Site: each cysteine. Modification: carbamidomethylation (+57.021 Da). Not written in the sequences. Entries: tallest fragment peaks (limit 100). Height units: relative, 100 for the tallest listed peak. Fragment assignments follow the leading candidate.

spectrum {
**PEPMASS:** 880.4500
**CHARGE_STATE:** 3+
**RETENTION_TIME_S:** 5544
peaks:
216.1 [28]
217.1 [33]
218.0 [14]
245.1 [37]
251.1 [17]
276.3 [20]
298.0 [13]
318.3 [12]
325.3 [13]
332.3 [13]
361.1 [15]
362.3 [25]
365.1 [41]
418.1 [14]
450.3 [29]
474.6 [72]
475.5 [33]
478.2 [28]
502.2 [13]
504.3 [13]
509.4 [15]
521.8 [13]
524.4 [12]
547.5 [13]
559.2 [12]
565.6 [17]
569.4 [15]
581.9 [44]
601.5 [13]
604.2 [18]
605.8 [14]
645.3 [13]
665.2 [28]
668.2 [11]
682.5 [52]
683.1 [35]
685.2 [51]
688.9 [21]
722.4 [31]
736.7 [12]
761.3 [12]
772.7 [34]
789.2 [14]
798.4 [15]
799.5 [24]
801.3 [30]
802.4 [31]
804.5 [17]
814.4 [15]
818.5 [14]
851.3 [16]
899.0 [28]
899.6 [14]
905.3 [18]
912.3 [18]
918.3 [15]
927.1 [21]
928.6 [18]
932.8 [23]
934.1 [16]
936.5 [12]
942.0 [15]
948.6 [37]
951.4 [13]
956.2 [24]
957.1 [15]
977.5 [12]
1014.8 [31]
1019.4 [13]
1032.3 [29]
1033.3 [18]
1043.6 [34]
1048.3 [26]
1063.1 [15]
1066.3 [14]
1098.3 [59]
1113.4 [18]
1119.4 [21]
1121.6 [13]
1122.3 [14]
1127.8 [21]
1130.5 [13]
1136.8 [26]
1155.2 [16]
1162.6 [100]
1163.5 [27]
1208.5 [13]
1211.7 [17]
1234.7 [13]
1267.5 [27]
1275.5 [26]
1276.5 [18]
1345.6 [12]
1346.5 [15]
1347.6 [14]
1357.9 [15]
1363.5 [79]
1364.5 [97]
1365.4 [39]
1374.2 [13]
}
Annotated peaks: y2 +EK = 276.3, y4 +PE = 502.2, y8 = 918.3, y10 +SN = 1119.4, y12 +PF = 1363.5, y12^2 = 682.5, b2 +IH = 251.1, b3 +N = 365.1, b4 +I = 478.2, b7 +PLI = 801.3, b8 +M(+15.99) = 948.6, b8^2 = 474.6, b9^2 +V = 524.4, b10 +D = 1162.6, b10^2 = 581.9, y9 or y18^2 = 1032.3, b10+i = 1163.5
Ranked matches:
1. IHNIPLIM(+15.99)VDIPFSNTVDTPEEK as its M+1 isotope	very weak
2. IHNIPLIM(+15.99)VDIPFSN(+0.98)TVDTPEEK	very weak
Neutral mass: 2638.328 Da (M+1 peak)

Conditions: The sample was prepared from Filifactor alocis. Sample conditions: material: cells; medium: fastidious anaerobe agar; time: 3 days; extract: tryptic digest (PreOmics iST). Proteins were proteolysed with trypsin. The instrument in this experiment was Orbitrap Fusion; ions were fragmented by HCD. Fragment masses are of low resolution, good to about 0.5 m/z.